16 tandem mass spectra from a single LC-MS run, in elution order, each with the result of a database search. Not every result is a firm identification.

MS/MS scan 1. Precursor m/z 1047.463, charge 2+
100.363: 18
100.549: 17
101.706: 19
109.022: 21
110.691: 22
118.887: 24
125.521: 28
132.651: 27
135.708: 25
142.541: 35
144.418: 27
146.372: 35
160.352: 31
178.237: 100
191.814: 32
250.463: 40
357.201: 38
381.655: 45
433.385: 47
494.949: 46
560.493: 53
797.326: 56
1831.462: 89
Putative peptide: no confident match
Observed mass: 2092.911 Da

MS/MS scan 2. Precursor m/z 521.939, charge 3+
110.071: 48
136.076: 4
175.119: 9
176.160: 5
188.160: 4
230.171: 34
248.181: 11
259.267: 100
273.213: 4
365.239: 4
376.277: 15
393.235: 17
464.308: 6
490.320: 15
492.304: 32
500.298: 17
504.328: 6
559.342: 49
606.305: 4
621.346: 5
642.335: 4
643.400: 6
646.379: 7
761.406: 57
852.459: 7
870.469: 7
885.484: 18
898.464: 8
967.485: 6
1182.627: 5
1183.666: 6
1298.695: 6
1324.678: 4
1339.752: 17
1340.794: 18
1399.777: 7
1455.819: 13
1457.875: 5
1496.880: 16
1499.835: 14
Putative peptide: [TMT6plex]-RDEQTVC[Carbamidomethyl]ISAR (less likely)
Observed mass: 1562.795 Da
Peak labels: 175.119 = y1, 606.305 = y5, 230.171 = tag ion

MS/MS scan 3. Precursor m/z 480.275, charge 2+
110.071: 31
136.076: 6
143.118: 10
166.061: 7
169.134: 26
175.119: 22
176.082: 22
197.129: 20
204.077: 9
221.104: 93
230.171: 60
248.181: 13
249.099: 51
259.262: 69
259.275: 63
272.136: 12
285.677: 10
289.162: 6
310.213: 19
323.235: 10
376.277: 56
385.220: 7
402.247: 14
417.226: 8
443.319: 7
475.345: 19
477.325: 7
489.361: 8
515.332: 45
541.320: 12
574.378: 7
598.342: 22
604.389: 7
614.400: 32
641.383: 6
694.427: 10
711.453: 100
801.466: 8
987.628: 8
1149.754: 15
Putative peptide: [Acetyl]-M[Oxidation]RLVVQR (about even)
Observed mass: 958.535 Da
Peak labels: 175.119 = y1, 402.247 = y3, 614.400 = y5, 385.220 = y3-NH3

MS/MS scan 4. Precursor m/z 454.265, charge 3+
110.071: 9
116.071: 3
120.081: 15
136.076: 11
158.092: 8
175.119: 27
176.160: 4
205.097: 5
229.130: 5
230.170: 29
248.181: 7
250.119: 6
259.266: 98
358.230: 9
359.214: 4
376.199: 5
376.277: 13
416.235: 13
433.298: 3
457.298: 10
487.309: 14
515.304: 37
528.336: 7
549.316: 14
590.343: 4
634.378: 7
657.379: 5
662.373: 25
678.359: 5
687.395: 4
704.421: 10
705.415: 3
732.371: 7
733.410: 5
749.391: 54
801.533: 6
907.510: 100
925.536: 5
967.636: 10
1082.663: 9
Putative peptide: [TMT6plex]-QVAEPYIRR (more likely than not)
Observed mass: 1359.773 Da
Peak labels: 175.119 = y1, 704.421 = y5, 358.230 = b1, 457.298 = b2, 528.336 = b3, 657.379 = b4, 158.092 = y1-NH3, 590.343 = y4-NH3, 687.395 = y5-NH3, 136.076 = imm Y, 230.170 = tag ion

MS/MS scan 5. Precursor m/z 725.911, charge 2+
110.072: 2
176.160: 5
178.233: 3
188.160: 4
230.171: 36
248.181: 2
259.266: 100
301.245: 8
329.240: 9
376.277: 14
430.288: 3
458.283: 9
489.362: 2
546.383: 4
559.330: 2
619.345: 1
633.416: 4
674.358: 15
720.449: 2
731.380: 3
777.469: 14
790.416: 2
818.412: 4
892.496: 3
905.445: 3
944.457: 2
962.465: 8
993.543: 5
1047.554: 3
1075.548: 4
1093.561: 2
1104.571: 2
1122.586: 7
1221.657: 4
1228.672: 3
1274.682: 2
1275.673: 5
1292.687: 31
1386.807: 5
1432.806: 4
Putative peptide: [TMT6plex]-MNQSQSGLK[TMT6plex] (about even)
Observed mass: 1449.807 Da
Peak labels: 376.277 = y1, 489.362 = y2, 546.383 = y3, 633.416 = y4, 818.412 = b5, 905.445 = b6, 962.465 = b7, 1075.548 = b8, 944.457 = b7-H2O, 790.416 = a5, 1047.554 = a8, 230.171 = tag ion

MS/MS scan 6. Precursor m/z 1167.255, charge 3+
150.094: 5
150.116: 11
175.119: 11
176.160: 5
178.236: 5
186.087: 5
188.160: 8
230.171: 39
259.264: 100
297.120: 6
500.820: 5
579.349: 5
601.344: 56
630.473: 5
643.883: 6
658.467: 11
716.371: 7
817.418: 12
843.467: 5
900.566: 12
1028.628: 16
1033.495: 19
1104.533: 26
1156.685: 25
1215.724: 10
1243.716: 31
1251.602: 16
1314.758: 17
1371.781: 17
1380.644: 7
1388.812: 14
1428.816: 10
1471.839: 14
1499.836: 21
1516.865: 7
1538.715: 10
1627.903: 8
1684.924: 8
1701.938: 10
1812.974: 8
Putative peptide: unknown
Observed mass: 3498.743 Da

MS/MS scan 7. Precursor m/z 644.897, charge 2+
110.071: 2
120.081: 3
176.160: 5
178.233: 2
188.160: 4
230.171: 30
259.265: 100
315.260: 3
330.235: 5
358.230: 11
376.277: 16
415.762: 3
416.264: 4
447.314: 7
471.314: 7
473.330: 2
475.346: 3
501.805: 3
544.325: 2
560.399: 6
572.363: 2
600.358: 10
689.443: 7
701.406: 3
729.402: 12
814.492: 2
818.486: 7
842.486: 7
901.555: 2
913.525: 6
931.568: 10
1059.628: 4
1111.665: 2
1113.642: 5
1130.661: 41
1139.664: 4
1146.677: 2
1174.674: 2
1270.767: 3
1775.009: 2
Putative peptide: [TMT6plex]-QLEELAK[TMT6plex] (highly likely)
Calculated mass: 1287.7804 Da | Intensity explained: 42% | Bond coverage: 6 of 6 | Protein: Menaquinol:cytochrome c reductase cytochrome c subunit (qcrC, P46913) | Observed mass: 1287.779 Da | Order taken from the database: none
Peak labels: 376.277 = y1, 447.314 = y2, 560.399 = y3, 689.443 = y4, 818.486 = y5, 931.568 = y6, 358.230 = b1, 471.314 = b2, 600.358 = b3, 729.402 = b4, 842.486 = b5, 913.525 = b6, 330.235 = a1, 572.363 = a3, 701.406 = a4, 814.492 = a5, 230.171 = tag ion

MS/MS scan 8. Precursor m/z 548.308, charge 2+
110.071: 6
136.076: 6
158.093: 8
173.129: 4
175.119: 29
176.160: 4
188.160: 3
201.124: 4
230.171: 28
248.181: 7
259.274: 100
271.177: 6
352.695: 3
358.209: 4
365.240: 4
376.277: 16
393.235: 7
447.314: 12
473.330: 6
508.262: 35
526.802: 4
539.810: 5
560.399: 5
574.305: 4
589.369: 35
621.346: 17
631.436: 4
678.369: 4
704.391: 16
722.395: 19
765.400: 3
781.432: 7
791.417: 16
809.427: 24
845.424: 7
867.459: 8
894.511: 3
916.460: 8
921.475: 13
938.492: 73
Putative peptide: not identified
Observed mass: 1094.601 Da

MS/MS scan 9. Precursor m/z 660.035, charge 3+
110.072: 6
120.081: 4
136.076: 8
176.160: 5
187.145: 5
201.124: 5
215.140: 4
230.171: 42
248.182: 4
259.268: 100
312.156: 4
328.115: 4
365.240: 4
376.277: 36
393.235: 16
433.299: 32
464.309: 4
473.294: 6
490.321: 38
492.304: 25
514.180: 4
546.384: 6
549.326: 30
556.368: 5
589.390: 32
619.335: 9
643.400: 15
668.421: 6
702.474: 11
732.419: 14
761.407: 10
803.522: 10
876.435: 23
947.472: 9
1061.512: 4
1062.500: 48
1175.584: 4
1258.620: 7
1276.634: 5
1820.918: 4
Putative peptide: unassigned
Observed mass: 1977.083 Da

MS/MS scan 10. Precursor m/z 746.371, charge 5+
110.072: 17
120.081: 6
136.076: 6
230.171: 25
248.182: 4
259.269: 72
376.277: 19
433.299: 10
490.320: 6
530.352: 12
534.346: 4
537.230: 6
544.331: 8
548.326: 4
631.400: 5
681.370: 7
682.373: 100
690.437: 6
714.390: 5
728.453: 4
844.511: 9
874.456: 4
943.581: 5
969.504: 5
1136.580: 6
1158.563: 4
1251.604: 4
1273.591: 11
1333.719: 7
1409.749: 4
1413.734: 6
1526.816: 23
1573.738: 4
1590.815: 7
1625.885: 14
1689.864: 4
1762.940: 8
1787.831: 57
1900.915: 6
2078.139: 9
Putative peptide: no reliable match
Observed mass: 3726.819 Da

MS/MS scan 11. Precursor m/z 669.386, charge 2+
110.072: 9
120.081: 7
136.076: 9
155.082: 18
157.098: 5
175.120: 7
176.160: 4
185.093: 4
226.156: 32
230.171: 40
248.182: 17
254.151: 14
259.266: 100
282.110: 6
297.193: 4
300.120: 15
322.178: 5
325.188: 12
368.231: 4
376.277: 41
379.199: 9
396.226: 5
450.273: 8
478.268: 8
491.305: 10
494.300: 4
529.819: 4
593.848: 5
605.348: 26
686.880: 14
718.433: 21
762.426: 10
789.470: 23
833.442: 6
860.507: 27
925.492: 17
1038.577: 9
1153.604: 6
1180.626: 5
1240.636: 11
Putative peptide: unidentified
Observed mass: 1336.757 Da

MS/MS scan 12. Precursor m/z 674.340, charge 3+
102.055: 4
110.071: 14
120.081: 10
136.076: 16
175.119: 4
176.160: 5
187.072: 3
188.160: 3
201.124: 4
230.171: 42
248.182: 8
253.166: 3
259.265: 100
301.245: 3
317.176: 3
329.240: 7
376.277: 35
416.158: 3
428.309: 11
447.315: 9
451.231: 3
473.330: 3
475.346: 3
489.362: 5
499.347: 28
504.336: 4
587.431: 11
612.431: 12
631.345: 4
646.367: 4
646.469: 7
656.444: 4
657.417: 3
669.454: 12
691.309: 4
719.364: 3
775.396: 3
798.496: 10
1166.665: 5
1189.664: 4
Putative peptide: unknown
Observed mass: 2019.998 Da

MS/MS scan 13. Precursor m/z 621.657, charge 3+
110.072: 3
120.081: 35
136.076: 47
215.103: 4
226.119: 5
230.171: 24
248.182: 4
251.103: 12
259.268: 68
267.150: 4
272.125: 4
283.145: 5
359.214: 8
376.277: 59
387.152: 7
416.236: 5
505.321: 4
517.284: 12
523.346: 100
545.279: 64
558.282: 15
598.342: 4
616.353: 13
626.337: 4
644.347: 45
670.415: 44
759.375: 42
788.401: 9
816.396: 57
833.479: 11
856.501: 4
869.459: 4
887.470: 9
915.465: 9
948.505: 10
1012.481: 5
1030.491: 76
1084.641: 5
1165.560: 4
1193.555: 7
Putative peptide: no confident match
Observed mass: 1861.949 Da

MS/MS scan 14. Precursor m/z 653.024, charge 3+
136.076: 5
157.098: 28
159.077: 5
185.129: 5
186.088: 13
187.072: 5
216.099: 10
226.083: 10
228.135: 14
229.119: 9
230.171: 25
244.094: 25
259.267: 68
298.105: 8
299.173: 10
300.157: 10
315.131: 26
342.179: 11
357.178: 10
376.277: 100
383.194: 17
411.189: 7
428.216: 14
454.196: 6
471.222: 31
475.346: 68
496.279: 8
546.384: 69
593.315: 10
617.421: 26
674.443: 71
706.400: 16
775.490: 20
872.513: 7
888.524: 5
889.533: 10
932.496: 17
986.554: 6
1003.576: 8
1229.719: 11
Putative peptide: unknown
Observed mass: 1956.050 Da

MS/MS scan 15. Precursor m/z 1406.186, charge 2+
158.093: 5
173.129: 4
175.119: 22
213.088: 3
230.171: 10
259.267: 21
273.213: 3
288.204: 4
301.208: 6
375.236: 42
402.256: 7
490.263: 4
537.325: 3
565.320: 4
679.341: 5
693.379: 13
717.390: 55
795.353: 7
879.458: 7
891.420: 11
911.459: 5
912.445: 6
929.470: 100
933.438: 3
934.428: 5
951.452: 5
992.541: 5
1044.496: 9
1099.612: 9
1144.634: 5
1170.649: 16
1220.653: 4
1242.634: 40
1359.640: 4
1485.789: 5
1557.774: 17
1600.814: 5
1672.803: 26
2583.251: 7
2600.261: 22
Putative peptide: no peptide assigned
Observed mass: 2810.357 Da

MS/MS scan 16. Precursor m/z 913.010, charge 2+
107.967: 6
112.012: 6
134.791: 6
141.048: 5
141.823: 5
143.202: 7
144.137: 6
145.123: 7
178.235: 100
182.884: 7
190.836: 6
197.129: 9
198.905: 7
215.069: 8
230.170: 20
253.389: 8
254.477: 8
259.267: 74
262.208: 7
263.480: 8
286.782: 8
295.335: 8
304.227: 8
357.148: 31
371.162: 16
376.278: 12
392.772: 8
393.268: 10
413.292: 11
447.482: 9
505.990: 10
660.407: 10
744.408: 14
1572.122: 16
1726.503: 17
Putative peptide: unidentified
Observed mass: 1824.005 Da

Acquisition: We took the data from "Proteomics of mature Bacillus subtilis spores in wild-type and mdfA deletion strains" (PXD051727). The sample analysed here came from Bacillus subtilis PY79. Sample details: strain: PY79; material: mature spores; extract: high pH reversed-phase peptide fraction; fraction: 3. The enzyme used for digestion was trypsin. The instrument was Orbitrap Fusion.